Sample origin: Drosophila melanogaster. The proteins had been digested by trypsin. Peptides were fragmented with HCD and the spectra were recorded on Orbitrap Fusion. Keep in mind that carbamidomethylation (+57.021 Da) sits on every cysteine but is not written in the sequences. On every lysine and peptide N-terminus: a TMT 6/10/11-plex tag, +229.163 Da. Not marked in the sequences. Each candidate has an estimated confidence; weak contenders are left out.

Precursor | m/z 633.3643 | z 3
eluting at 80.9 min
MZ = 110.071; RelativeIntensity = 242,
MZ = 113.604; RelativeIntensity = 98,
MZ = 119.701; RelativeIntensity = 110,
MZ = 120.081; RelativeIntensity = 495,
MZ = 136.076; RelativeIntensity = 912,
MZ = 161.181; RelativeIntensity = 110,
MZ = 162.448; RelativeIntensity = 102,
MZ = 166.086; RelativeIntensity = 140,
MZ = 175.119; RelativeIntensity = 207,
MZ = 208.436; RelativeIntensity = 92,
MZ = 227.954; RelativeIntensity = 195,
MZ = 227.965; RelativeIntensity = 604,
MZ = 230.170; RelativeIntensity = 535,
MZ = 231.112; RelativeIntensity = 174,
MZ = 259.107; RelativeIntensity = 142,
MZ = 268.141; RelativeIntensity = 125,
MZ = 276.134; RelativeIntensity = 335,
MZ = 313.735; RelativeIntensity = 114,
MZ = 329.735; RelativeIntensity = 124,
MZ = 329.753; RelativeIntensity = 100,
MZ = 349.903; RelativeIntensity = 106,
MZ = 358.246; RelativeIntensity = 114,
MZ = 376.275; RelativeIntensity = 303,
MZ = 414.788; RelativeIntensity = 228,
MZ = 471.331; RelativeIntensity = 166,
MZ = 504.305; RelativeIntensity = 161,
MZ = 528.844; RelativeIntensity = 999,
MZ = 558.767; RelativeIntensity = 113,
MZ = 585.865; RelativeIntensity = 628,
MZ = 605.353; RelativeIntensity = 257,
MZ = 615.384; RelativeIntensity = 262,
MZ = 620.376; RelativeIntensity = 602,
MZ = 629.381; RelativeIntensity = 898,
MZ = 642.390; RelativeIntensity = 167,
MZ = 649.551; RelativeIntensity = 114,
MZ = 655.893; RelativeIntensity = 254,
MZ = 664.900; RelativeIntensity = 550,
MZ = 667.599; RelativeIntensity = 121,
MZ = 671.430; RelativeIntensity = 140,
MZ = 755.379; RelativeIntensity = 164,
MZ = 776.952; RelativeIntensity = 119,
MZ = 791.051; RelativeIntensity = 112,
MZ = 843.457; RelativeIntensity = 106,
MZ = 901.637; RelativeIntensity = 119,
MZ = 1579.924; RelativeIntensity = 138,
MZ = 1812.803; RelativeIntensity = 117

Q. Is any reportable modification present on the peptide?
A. No, none.

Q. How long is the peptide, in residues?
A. 13 residues in total.

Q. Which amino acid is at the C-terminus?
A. Phenylalanine (F)

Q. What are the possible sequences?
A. KGALLDNSAYLQF
Certainty: 99%

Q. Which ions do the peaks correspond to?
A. 166.086 (y1), 358.246 (b3²⁺), 414.788 (b4²⁺), 471.331 (b5²⁺), 528.844 (b6²⁺), 585.865 (b7²⁺), 629.381 (b8²⁺), 664.900 (b9²⁺), 276.134 (y2-H2O), 620.376 (b8-H2O²⁺), 655.893 (b9-H2O²⁺), 120.081 (imm. F), 136.076 (imm. Y), 230.170 (intact tag)

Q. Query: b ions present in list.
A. b3, b4, b5, b6, b7, b8 and b9.

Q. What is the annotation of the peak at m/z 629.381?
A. Assignment for m/z 629.381: b8²⁺, i.e. the first 8 residues (KGALLDNS), charge 2+.

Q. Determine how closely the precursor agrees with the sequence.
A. Error in ppm: -0.2 (calculated m/z 633.3644).

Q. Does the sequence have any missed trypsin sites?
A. Missed cleavages: 1; C-terminal to K1.